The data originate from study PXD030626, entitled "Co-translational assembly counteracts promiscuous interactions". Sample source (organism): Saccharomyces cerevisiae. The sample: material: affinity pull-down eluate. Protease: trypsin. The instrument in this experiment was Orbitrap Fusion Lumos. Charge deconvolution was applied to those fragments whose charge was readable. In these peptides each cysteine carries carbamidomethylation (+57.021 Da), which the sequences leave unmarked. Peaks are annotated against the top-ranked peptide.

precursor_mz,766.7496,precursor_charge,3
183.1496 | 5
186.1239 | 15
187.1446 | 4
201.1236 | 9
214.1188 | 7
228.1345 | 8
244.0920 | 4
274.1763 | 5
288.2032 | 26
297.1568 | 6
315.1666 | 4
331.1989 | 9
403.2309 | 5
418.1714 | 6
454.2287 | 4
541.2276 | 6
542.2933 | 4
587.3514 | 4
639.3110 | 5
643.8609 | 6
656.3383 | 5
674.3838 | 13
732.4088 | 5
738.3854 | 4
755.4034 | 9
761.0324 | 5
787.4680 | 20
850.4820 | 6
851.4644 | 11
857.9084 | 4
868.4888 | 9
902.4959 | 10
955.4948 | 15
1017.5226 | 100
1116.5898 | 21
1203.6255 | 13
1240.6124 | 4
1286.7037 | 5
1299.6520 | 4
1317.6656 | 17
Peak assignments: {"288.20": "y2 +LR", "403.23": "y3 +D", "587.35": "y5 +AL", "674.38": "y6 +S", "787.47": "y7 +L", "902.50": "y8 +D", "1017.52": "y9 +N[Deamidated]", "1116.59": "y10 +V", "1203.63": "y11 +S", "1317.67": "y12 +N", "214.12": "b2 +NV", "656.34": "b6", "755.40": "b7 +V", "868.49": "b8 +I", "1299.65": "y12-H2O", "639.31": "b6-NH3", "738.39": "b7-NH3", "850.48": "b8-H2O", "851.46": "b8-NH3", "186.12": "a2", "201.12": "int. LS", "228.13": "int. LN", "297.16": "int. LNS-H2O", "315.17": "int. LNS"}
Plausible peptides:
* NVNNTLVILNSVN[Deamidated]DLSALDLR: 0.99
Modifications: deamidation on N13 | Molecular formula: C98H168N28O35